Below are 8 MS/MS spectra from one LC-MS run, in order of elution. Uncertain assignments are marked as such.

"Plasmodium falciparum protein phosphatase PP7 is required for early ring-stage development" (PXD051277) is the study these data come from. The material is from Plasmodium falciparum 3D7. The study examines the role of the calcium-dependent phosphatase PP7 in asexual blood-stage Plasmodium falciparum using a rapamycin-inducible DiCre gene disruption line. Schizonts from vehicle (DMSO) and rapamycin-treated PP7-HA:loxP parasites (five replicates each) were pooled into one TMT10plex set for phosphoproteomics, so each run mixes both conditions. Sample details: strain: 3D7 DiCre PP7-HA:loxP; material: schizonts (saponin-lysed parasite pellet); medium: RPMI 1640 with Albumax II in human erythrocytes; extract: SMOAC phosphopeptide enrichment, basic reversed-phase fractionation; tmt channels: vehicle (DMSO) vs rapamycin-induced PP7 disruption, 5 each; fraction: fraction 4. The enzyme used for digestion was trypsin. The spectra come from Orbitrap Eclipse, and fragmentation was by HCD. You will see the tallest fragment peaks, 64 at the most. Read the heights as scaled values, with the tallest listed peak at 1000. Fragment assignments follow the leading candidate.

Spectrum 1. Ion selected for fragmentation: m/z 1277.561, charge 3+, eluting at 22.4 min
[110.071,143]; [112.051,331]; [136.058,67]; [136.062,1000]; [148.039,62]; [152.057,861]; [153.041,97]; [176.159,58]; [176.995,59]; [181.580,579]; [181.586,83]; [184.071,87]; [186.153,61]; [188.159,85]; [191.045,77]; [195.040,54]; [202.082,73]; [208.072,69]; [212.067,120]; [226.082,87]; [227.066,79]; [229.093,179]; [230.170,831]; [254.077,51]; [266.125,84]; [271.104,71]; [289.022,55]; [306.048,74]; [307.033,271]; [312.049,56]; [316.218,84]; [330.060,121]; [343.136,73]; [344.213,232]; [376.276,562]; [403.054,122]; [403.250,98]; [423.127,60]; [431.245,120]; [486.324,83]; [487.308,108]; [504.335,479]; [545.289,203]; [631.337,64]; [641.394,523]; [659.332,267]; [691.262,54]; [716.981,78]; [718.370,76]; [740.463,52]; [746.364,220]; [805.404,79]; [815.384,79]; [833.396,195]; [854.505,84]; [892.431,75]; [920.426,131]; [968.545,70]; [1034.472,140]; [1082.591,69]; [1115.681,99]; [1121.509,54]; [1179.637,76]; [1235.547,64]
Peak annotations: 376.276 [y1+ +K[+229.1629]], 504.335 [y2+ +Q], 641.394 [y3+ +H], 740.463 [y4+ +V], 854.505 [y5+ +N], 968.545 [y6+ +N], 1082.591 [y7+ +N], 344.213 [b1+ +[+229.1629]-N], 431.245 [b2+ +S], 545.289 [b3+ +N], 659.332 [b4+ +N], 746.364 [b5+ +S], 833.396 [b6+ +S], 920.426 [b7+ +S], 1034.472 [b8+ +N], 1121.509 [b9+ +S], 1235.547 [b10+ +N], 486.324 [y2-H2O+], 487.308 [y2-NH3+], 815.384 [b6-H2O+], 316.218 [a1+], 403.250 [a2+], 631.337 [a4+], 718.370 [a5+], 805.404 [a6+], 892.431 [a7+], 343.136 [internal NNN], 110.071 [immonium H], 230.170 [whole tag]
Proposed peptide: [+229.1629]-NSNNSSSNSNNNNINS[+79.9663]SSSSSNNNNNNVHQK[+229.1629] (confidence 0.20); else [+229.1629]-NSNNSSSNSNNNNINSS[+79.9663]SSSSNNNNNNVHQK[+229.1629] (confidence 0.15); else [+229.1629]-NSNNSSSNSNNNNINSSS[+79.9663]SSSNNNNNNVHQK[+229.1629] (confidence 0.15); else [+229.1629]-NSNNSSSNSNNNNINSSSSSS[+79.9663]NNNNNNVHQK[+229.1629] (confidence 0.15)
These differ only in where the modification sits.

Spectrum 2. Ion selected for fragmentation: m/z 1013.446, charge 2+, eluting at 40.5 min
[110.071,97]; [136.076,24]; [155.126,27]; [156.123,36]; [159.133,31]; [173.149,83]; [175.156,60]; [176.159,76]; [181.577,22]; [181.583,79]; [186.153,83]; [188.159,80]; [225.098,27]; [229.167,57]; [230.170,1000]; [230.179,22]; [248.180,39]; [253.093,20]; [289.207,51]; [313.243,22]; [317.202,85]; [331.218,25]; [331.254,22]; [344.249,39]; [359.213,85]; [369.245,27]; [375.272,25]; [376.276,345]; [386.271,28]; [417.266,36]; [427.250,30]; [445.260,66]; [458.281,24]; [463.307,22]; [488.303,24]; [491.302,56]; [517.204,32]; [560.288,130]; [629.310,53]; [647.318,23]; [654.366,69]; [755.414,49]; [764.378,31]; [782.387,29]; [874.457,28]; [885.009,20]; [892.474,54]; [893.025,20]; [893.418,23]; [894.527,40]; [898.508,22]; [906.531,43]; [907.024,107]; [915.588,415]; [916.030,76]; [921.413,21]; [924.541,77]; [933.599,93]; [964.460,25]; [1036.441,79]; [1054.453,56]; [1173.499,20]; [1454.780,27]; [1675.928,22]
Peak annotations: 376.276 [y1+ +K[+229.1629]], 491.302 [y2+ +D], 654.366 [y3+ +Y], 755.414 [y4+ +T], 892.474 [y5+ +H], 317.202 [b1+ +[+229.1629]-S], 445.260 [b2+ +Q], 560.288 [b3+ +D], 647.318 [b4+ +S], 874.457 [y5-H2O+], 427.250 [b2-H2O+], 629.310 [b4-H2O+], 289.207 [a1+], 417.266 [a2+], 964.460 [precursor-H3PO4++], 517.204 [internal N[+0.9840]HTY], 110.071 [immonium H], 136.076 [immonium Y], 230.170 [whole tag]
Proposed peptide: [+229.1629]-SQDSY[+79.9663]EN[+0.9840]HTYDK[+229.1629] (confidence 0.80)

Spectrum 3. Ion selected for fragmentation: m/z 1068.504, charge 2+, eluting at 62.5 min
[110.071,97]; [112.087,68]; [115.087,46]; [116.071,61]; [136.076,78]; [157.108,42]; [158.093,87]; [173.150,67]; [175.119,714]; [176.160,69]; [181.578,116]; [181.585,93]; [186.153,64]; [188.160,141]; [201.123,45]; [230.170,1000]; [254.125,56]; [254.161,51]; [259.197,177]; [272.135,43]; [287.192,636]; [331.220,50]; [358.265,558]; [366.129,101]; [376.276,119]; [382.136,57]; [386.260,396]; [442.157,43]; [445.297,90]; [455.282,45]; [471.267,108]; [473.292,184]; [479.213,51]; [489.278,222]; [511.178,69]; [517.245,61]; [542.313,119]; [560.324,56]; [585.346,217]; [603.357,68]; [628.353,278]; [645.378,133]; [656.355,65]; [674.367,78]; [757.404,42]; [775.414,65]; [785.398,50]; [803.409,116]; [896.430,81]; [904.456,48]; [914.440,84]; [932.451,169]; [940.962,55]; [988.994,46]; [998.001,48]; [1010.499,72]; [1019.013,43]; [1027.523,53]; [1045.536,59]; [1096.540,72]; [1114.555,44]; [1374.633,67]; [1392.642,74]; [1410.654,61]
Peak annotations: 175.119 [y1+ +R], 331.220 [y2+ +R], 645.378 [y5+ +LSN], 287.192 [b1+ +[+229.1629]-G], 386.260 [b2+ +V], 473.292 [b3+ +S], 560.324 [b4+ +S], 674.367 [b5+ +N], 803.409 [b6+ +E], 932.451 [b7+ +E], 1045.536 [b8+ +L], 157.108 [y1-H2O+], 158.093 [y1-NH3+], 628.353 [y5-NH3+], 455.282 [b3-H2O+], 542.313 [b4-H2O+], 656.355 [b5-H2O+], 785.398 [b6-H2O+], 914.440 [b7-H2O+], 1027.523 [b8-H2O+], 1114.555 [b9-H3PO4+], 1392.642 [b11-H3PO4+], 259.197 [a1+], 358.265 [a2+], 445.297 [a3+], 775.414 [a6+], 904.456 [a7+], 1019.013 [precursor-H3PO4++], 201.123 [internal LS], 471.267 [internal LSNR], 479.213 [internal YDLS], 112.087 [immonium R-NH3], 136.076 [immonium Y], 230.170 [whole tag]
Proposed peptide: [+229.1629]-GVSSNEELS[+79.9663]YDLSNRR via the M+1 peak (confidence 0.98)
Modified residues: a TMT 6/10/11-plex tag on the N-terminus and phosphorylation on S9
Taxon: Plasmodium falciparum
Order not fixed by the main ion series: S9-D11, L12-N14

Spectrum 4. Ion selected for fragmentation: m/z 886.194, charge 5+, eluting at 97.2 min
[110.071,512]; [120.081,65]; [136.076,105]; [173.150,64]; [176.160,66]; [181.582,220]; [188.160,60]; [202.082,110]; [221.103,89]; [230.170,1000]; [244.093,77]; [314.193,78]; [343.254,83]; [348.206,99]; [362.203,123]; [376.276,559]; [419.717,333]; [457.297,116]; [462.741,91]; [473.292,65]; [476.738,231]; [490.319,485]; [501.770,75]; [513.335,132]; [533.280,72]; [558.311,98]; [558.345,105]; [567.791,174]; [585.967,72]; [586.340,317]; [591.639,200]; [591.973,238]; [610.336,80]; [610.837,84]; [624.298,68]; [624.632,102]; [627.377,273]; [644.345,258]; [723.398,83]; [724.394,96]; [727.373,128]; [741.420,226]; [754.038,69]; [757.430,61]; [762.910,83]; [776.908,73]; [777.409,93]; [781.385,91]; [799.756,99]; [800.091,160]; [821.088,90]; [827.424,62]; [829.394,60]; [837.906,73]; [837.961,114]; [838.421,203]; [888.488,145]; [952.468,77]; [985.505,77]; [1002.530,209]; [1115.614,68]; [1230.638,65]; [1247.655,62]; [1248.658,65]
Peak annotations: 376.276 [y1+ +K[+229.1629]], 490.319 [y2+ +N], 627.377 [y3+ +H], 314.193 [y3++], 741.420 [y4+ +N], 888.488 [y5+ +F], 1002.530 [y6+ +N], 501.770 [y6++], 1115.614 [y7+ +I], 558.311 [y7++], 1230.638 [y8+ +D], 837.906 [y12++], 343.254 [b1+ +[+229.1629]-I], 457.297 [b2+ +N], 586.340 [b3+ +E], 723.398 [b4+ +H], 362.203 [b4++], 838.421 [b5+ +D], 419.717 [b5++], 952.468 [b6+ +N], 476.738 [b6++], 533.280 [b7++ +I], 473.292 [y2-NH3+], 724.394 [y4-NH3+], 985.505 [y6-NH3+], 829.394 [y12-NH3++], 567.791 [b8-H3PO4++], 1247.655 [b9-H3PO4+], 558.345 [a3+], 202.082 [internal NS], 244.093 [internal NE], 110.071 [immonium H], 120.081 [immonium F], 230.170 [whole tag], 1248.658 [b9-H3PO4+ 13C]
Proposed peptide: [+229.1629]-INEHDNIS[+79.9663]IHS[+79.9663]VHT[+79.9663]IEEDTVNSNEDINFNHNK[+229.1629] (confidence 0.40); else [+229.1629]-INEHDNIS[+79.9663]IHS[+79.9663]VHTIEEDT[+79.9663]VNSNEDINFNHNK[+229.1629] (confidence 0.30); else [+229.1629]-INEHDNIS[+79.9663]IHSVHT[+79.9663]IEEDT[+79.9663]VNSNEDINFNHNK[+229.1629] (confidence 0.10); else [+229.1629]-INEHDNIS[+79.9663]IHS[+79.9663]VHTIEEDTVNS[+79.9663]NEDINFNHNK[+229.1629] (confidence 0.10)
These differ only in where the modification sits.
Taxon: Plasmodium falciparum

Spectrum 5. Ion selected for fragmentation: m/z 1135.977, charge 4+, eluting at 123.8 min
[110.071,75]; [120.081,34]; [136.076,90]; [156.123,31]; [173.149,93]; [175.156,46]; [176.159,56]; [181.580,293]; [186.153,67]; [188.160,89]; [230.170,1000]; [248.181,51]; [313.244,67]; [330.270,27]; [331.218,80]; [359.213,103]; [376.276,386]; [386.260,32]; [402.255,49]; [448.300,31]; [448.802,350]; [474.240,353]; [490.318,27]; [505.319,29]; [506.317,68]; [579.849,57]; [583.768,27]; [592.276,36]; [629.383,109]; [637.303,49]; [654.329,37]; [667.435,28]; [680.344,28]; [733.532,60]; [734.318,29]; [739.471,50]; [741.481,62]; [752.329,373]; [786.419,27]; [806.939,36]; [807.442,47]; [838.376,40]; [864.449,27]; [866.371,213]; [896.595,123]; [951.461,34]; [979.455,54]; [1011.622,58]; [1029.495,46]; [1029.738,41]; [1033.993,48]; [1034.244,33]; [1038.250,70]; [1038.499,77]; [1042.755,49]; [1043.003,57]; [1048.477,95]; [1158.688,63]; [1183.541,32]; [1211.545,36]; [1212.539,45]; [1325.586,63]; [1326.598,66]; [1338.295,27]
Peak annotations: 376.276 [y1+ +K[+229.1629]], 733.532 [y2+ +K[+229.1629]], 896.595 [y3+ +Y], 448.802 [y3++], 1011.622 [y4+ +D], 506.317 [y4++], 1158.688 [y5+ +F], 579.849 [y5++], 629.383 [y6++ +V], 359.213 [b1+ +[+229.1629]-E], 474.240 [b2+ +D], 637.303 [b3+ +Y], 752.329 [b4+ +D], 866.371 [b5+ +N], 979.455 [b6+ +I], 806.939 [y10-H3PO4++], 864.449 [y11-H3PO4++], 734.318 [b4-H2O+], 1048.477 [b7-H3PO4+], 1211.545 [b8-H3PO4+], 1325.586 [b9-H3PO4+], 331.218 [a1+], 838.376 [a5+], 951.461 [a6+], 120.081 [immonium F], 136.076 [immonium Y], 230.170 [whole tag], 807.442 [y10-H3PO4++ 13C], 1212.539 [b8-H3PO4+ 13C], 1326.598 [b9-H3PO4+ 13C]
Proposed peptide: [+229.1629]-EDYDNIS[+79.9663]YNS[+79.9663]S[+79.9663]ENNK[+229.1629]EDDNGS[+79.9663]DVFDYK[+229.1629]K[+229.1629] (confidence 0.95)
Modified residues: a TMT 6/10/11-plex tag on the N-terminus, phosphorylation on S7, phosphorylation on S10, phosphorylation on S11, a TMT 6/10/11-plex tag on K15, phosphorylation on S21, a TMT 6/10/11-plex tag on K27 and a TMT 6/10/11-plex tag on K28
Taxon: Plasmodium falciparum
Order not fixed by the main ion series: S7-D22

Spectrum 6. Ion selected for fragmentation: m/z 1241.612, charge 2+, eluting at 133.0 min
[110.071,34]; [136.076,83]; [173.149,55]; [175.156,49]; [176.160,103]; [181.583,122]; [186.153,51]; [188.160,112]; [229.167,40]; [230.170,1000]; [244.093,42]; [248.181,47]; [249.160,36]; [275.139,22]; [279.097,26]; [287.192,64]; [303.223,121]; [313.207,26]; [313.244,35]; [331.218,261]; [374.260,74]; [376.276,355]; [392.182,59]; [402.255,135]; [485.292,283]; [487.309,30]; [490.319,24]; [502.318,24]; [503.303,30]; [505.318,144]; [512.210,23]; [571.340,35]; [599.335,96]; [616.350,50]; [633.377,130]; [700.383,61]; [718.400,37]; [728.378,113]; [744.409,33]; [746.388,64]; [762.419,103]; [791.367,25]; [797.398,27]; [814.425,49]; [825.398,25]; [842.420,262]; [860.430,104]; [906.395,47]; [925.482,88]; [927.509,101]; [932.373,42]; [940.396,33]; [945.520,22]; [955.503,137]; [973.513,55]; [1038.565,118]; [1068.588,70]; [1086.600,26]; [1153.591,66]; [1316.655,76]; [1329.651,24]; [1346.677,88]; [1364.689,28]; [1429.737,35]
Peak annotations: 376.276 [y1+ +K[+229.1629]], 505.318 [y2+ +E], 633.377 [y3+ +Q], 762.419 [y4+ +E], 925.482 [y5+ +Y], 1038.565 [y6+ +L], 1153.591 [y7+ +D], 1316.655 [y8+ +Y], 1429.737 [y9+ +I], 331.218 [b1+ +[+229.1629]-T], 402.255 [b2+ +A], 940.396 [b6+], 487.309 [y2-H2O+], 616.350 [y3-NH3+], 744.409 [y4-H2O+], 485.292 [b3-H3PO4+], 599.335 [b4-H3PO4+], 728.378 [b5-H3PO4+], 842.420 [b6-H3PO4+], 955.503 [b7-H3PO4+], 1068.588 [b8-H3PO4+], 1346.677 [b10-H3PO4+], 303.223 [a1+], 374.260 [a2+], 244.093 [internal NE], 279.097 [internal YD], 392.182 [internal IYD], 136.076 [immonium Y], 230.170 [whole tag]
Proposed peptide: [+229.1629]-TAT[+79.9663]NENIIYDLYEQEK[+229.1629] (confidence 0.99)
Modified residues: a TMT 6/10/11-plex tag on the N-terminus, phosphorylation on T3 and a TMT 6/10/11-plex tag on K16
Taxon: Plasmodium falciparum
Order not fixed by the main ion series: T3-N6

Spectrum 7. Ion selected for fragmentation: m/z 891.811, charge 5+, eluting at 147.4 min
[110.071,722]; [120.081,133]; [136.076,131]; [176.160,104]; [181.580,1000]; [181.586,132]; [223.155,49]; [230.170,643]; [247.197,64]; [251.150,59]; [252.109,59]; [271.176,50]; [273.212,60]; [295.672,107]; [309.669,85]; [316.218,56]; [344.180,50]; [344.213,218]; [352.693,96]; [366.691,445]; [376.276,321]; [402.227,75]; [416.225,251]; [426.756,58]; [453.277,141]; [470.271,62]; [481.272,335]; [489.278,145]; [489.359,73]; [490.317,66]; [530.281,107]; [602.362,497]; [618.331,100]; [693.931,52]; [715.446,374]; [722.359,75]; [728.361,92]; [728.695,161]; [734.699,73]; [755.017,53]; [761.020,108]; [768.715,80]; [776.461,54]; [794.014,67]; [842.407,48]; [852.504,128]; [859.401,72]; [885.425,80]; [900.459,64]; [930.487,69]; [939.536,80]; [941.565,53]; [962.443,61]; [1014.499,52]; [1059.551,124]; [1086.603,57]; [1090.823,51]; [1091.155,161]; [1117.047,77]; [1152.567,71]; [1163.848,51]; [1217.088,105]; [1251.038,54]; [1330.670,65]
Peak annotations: 489.278 [y4+], 602.362 [y5+ +I], 715.446 [y6+ +I], 852.504 [y7+ +H], 426.756 [y7++], 939.536 [y8+ +S], 470.271 [y8++], 1086.603 [y9+ +F], 1330.670 [y11+ +ED], 344.213 [b1+ +[+229.1629]-N], 481.272 [b2+ +H], 618.331 [b3+ +H], 309.669 [b3++], 366.691 [b4++ +N], 416.225 [b5++ +V], 1059.551 [b7+ +LD], 530.281 [b7++], 930.487 [b12++], 1117.047 [b15++ +EED], 1152.567 [b16++ +A], 768.715 [b16+++], 1217.088 [b17++ +E], 271.176 [y2-NH3+], 962.443 [y16-H3PO4++], 316.218 [a1+], 453.277 [a2+], 223.155 [internal HI-CO], 251.150 [internal HI], 252.109 [internal HN], 110.071 [immonium H], 120.081 [immonium F], 230.170 [whole tag]
Proposed peptide: [+229.1629]-NHHNVLDAQEK[+229.1629]DEEDAEHT[+79.9663]EDEEDFSHIISNIR via the M+1 peak (confidence 0.99)
Modified residues: a TMT 6/10/11-plex tag on the N-terminus, a TMT 6/10/11-plex tag on K11 and phosphorylation on T19
Taxon: Plasmodium falciparum
Order not fixed by the main ion series: L6-D7, A8-D12, E13-D15, H18-E22, E23-D24, S30-R33

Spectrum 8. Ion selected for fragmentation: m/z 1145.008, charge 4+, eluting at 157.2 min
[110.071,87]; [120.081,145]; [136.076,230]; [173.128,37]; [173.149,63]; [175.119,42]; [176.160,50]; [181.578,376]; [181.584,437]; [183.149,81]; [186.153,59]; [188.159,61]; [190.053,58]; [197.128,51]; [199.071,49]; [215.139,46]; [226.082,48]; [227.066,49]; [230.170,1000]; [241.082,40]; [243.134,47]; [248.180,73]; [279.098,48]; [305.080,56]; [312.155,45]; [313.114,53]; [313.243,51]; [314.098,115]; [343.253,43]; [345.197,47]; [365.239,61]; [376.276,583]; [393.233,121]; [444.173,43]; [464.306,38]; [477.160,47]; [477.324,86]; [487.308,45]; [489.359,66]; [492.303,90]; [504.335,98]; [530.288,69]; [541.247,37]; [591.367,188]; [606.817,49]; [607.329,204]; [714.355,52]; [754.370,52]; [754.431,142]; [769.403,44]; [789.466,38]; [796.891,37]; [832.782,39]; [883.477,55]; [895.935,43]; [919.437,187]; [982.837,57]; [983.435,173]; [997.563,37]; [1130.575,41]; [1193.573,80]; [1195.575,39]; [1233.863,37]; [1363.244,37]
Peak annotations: 376.276 [y1+ +K[+229.1629]], 504.335 [y2+ +Q], 591.367 [y3+ +S], 754.431 [y4+ +Y], 883.477 [y5+ +E], 393.233 [b1+ +[+229.1629]-Y], 492.303 [b2+ +V], 607.329 [b3+ +D], 754.370 [b4+ +M[+15.9949]], 983.435 [b6+ +ND], 1193.573 [b8+ +PI], 487.308 [y2-NH3+], 919.437 [b6-CH4SO+], 365.239 [a1+], 464.306 [a2+], 444.173 [internal NAEE], 120.081 [immonium F], 136.076 [immonium Y], 230.170 [whole tag]
Proposed peptide: [+229.1629]-YVDM[+15.9949]NDPIYDS[+79.9663]EIEDENC[+57.0215]FYTVVNAEEIEYSQK[+229.1629] via the M+1 peak (confidence 0.30); else [+229.1629]-YVDM[+15.9949]NDPIY[+79.9663]DSEIEDENC[+57.0215]FYTVVNAEEIEYSQK[+229.1629] via the M+1 peak (confidence 0.20); else [+229.1629]-YVDM[+15.9949]NDPIYDSEIEDENC[+57.0215]FYT[+79.9663]VVNAEEIEYSQK[+229.1629] via the M+1 peak (confidence 0.20); else [+229.1629]-YVDM[+15.9949]NDPIYDSEIEDENC[+57.0215]FY[+79.9663]TVVNAEEIEYSQK[+229.1629] via the M+1 peak (confidence 0.15)
These differ only in where the modification sits.
Taxon: Plasmodium falciparum